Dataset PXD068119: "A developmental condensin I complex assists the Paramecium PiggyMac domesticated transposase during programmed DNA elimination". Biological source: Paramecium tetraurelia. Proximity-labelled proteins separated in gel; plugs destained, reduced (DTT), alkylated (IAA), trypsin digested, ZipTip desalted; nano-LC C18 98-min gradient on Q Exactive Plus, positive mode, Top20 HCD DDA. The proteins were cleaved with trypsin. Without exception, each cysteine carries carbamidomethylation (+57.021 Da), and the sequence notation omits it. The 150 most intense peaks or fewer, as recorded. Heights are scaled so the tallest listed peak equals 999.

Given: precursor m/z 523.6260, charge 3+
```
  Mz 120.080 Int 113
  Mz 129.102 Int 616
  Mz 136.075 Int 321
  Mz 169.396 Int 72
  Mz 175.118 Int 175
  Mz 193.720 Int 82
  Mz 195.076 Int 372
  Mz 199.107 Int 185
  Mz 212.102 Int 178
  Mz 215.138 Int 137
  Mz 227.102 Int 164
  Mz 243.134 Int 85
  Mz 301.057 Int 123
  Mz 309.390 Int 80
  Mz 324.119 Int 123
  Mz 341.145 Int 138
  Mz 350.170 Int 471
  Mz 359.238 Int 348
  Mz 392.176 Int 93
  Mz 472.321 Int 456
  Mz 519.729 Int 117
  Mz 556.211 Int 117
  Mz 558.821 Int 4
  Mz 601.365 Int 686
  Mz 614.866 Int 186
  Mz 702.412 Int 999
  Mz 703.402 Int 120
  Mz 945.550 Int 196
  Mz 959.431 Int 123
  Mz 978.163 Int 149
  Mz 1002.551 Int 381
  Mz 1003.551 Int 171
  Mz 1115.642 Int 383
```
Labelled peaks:
y1 +R 175.12
y3 +AI 359.24
y4 +L 472.32
y5 +E 601.37
y6 +T 702.41
y9 +GDK 1002.55
y10 +L 1115.64
y11++ +I 614.87
b2 +NP 212.10
b3 +E 341.15
b2-NH3 195.08
b3-NH3 324.12
internal-PE-CO 199.11
internal-EI-CO 215.14
internal-PE 227.10
internal-EI 243.13
y9 isotope 1003.55
Possible peptides:
* NPEILGDKTELAIR 99%
Mods: none
Elemental formula: C68H117N19O23
Share of listed intensity explained: 65%
Bond coverage: 9 of 13
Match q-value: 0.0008
Observed mass: 1567.856 Da